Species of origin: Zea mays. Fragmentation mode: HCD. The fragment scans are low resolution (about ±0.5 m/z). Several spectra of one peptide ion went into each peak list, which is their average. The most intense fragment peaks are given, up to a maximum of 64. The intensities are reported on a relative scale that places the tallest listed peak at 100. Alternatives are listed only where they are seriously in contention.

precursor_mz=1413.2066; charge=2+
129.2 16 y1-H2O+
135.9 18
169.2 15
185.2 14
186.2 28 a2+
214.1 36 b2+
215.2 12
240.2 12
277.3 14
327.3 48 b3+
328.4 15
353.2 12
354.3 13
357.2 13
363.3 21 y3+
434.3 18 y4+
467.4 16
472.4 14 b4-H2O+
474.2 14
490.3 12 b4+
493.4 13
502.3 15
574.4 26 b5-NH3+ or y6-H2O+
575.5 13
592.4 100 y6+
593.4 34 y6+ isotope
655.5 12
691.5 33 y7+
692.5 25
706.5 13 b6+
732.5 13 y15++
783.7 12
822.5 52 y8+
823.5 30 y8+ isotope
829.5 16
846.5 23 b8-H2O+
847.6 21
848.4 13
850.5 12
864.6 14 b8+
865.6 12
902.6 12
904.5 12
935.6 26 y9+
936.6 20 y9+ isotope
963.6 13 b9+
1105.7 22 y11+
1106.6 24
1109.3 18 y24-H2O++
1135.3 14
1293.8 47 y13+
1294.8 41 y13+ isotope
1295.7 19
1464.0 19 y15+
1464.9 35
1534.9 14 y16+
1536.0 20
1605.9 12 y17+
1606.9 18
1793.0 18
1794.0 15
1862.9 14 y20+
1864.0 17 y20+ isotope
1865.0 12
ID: NVLYTDSAVAGEAAGIGMGLLMVGTASEK [0.99]
Mods: none
Theoretical neutral mass: 2824.3987 Da
Cleavages seen: 17 of 28